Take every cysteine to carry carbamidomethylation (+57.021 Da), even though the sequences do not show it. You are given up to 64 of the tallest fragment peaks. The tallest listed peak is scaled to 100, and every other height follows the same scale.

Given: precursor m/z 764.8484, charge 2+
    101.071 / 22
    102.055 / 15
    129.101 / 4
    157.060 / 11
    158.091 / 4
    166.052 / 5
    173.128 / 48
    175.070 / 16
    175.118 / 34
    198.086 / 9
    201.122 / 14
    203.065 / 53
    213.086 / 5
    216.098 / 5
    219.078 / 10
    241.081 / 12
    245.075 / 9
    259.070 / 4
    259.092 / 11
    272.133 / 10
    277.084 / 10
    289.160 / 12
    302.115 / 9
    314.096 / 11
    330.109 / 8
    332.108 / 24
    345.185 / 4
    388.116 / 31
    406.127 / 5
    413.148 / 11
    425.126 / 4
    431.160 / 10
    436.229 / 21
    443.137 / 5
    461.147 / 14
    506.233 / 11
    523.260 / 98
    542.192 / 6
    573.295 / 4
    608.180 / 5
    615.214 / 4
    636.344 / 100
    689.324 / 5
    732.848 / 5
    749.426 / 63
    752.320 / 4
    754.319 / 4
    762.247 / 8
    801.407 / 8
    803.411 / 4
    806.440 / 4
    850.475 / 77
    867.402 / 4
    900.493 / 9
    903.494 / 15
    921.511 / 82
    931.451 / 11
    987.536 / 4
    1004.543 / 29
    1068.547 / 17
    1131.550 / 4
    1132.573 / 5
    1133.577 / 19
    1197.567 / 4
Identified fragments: immonium E 102.06, y1-NH3+ 158.09, internal LS-CO 173.13, a2+ 175.07, y1+ 175.12, internal LS 201.12, b2+ 203.07, internal M(+15.99)A 219.08, internal EE-H2O 241.08, internal DE 245.08, internal EE 259.09, y2-NH3+ 272.13, internal EM(+15.99) 277.08, y2+ 289.16, b3-H2O+ 314.10, b3+ 332.11, internal EEM(+15.99)-H2O 388.12, internal EEM(+15.99) 406.13, y3+ 436.23, b4-H2O+ 443.14, b4+ 461.15, y4-NH3+ 506.23, y4+ 523.26, b5+ 608.18, y5+ 636.34, prec-CH4SO++ 732.85, y6+ 749.43, y7+ 850.48, y8-H2O+ 903.49, y8+ 921.51, y9-CH4SO+ 1004.54, y9+ 1068.55
Proposed sequence: SDEEM(+15.99)ATILSFNR
Posterior probability: 99%
Could also be: n/a
Calculated monoisotopic mass: 1527.6875 Da
Mass error: -3.4 ppm
Share of listed intensity explained: 80%
Precursor neutral mass: 1527.682 Da

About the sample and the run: The sample analysed here came from Homo sapiens. Recorded for this sample: run type: fraction series; strain: HCCLM3; material: cells; health: hepatocellular carcinoma; method: Q Exactive, data-dependent LC-MS/MS. Fragmentation type: HCD.